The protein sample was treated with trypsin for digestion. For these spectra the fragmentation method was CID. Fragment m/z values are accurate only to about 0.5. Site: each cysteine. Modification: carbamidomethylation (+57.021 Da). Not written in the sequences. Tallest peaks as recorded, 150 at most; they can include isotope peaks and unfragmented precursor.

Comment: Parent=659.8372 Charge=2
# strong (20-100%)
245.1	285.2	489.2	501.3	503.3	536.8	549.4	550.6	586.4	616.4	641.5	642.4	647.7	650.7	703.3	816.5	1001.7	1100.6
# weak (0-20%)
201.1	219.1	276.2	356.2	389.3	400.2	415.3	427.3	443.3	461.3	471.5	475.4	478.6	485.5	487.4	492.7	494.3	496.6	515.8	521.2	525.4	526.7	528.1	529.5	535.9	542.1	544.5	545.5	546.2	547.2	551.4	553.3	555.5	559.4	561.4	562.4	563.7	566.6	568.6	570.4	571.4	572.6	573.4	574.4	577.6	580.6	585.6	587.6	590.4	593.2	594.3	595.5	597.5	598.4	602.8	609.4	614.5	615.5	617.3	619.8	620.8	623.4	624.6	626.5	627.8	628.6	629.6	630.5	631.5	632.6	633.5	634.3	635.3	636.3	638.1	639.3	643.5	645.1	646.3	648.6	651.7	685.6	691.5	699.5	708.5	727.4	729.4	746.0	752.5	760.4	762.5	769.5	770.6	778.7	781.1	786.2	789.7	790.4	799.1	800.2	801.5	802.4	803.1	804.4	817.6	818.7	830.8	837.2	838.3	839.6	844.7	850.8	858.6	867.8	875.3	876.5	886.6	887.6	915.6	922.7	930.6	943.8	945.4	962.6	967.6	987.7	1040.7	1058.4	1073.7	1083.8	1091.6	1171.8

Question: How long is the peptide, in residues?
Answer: Residue count: 12.

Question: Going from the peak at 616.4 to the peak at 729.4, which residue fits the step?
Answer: They sit 113.0 apart, and that matches leucine or isoleucine (L/I) (residue mass 113.1).

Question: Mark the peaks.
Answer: 219.1 y2 +AE, 389.3 y4 +AV, 503.3 y5 +N, 616.4 y6 +I, 729.4 y7 +L, 945.4 y9 +TD, 1073.7 y10 +K, 590.4 b5, 703.3 b6 +L, 816.5 b7 +I, 930.6 b8 +N, 1001.7 b9 +A, 1100.6 b10 +V, 201.1 y2-H2O, 356.2 b3-H2O, 650.7 precursor-H2O^2, 617.3 y6 iso1, 817.6 b7 iso1

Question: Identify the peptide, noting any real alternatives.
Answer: MNKTDLINAVAE
Reliability: 99%

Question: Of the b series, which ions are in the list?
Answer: b5, b6, b7, b8, b9 and b10.